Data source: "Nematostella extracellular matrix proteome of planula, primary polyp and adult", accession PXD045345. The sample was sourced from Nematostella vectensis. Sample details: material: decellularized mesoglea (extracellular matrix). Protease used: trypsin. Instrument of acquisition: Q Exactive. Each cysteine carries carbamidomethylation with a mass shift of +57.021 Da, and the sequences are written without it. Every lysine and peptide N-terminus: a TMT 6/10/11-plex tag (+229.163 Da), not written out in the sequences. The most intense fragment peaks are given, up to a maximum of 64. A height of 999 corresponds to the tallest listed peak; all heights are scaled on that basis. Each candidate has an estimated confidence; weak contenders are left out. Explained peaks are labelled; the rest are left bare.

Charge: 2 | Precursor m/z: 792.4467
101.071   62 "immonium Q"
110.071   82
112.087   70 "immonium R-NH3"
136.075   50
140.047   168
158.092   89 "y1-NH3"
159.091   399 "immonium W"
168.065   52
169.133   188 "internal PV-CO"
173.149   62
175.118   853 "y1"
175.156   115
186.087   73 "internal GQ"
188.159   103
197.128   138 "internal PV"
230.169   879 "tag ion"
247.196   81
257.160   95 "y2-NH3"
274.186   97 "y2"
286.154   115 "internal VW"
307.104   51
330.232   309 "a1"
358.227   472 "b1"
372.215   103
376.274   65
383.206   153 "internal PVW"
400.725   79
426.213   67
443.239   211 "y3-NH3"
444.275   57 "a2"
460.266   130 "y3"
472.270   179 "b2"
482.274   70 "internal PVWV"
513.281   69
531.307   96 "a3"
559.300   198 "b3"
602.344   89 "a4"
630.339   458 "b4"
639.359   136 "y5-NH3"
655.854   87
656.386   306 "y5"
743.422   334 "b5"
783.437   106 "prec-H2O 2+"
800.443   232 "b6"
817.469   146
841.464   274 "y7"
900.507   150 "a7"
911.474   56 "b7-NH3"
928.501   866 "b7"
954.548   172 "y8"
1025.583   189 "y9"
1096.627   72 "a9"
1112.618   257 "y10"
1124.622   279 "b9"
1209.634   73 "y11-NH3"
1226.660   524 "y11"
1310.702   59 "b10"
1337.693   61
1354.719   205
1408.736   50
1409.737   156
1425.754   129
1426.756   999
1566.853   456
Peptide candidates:
1. QNSALGQPVWVR [confident, 99%]
Molecular formula: C68[13C]4H115N20[15N]O19
Calculated monoisotopic mass: 1582.8783 Da
Precursor mass error: +0.4 ppm
Source protein: Uncharacterized protein (NEMVEDRAFT_v1g198667, A7RL30)
Organism: Nematostella vectensis
Precursor neutral mass: 1582.879 Da
Order not fixed by the main ion series: P8-V9